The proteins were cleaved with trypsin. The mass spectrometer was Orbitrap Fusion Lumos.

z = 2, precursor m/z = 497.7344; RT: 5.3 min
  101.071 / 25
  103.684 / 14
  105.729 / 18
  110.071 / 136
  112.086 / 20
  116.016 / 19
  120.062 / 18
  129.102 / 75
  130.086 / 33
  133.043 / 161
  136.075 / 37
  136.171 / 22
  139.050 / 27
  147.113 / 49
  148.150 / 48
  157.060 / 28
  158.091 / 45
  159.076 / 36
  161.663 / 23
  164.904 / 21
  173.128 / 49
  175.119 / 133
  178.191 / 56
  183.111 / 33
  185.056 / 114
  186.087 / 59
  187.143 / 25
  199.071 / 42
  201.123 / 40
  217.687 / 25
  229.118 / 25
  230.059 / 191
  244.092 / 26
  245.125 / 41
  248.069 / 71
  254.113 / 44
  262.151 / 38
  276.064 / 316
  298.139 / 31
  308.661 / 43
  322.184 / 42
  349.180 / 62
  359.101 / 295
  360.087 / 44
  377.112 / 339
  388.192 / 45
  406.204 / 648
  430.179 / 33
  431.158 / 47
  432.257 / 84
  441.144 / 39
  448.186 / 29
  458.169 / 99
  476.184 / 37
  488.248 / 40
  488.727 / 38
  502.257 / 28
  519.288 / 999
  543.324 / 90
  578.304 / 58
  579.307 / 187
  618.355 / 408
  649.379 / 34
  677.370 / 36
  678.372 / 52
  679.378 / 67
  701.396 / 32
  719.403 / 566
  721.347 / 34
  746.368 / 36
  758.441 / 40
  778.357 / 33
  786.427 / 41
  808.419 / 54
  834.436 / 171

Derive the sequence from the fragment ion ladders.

The 2+ precursor ion, m/z 497.7344, has neutral mass 993.454 Da.

y ladder as read from the C-terminus, with water plus a proton (19.018) as the base:
y1 175.119: +156.101 = R
y2 262.151: +87.032 = S
y3 349.180: +87.029 = S
y4 406.204: +57.024 = G
y5 519.288: +113.084 = L/I
y6 618.355: +99.067 = V
y7 719.403: +101.048 = T
y8 834.436: +115.033 = D
What is left from the last y ion to MH+: 160.03 = C(+57.02)

Stepping through the b ions from the N-terminus, beginning from a proton (1.007):
b2 276.064: +275.057 = perhaps C(+57.02) + D (order unknown)
b3 377.112: +101.048 = T
b4 476.184: +99.072 = V

C[+57.0215]DTVLGSSR is the matched peptide, and its calculated mass is 993.455 Da. Note that the steps do not separate L from I.

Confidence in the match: very high
Assigned peaks: imm(R-NH3) (112.086), a1 (133.043), y1-NH3 (158.091), TV-CO internal (173.128), y1 (175.119), TV-H2O internal (183.111), TV internal (201.123), y2-NH3 (245.125), a2 (248.069), y2 (262.151), b2 (276.064), y3 (349.180), b3-H2O (359.101), b3 (377.112), y4-H2O (388.192), y4 (406.204), a4 (448.186), b4-H2O (458.169), b4 (476.184), p-H2O(2+) (488.727), y5-NH3 (502.257), y5 (519.288), y6 (618.355), y7-H2O (701.396), y7 (719.403), y8 (834.436)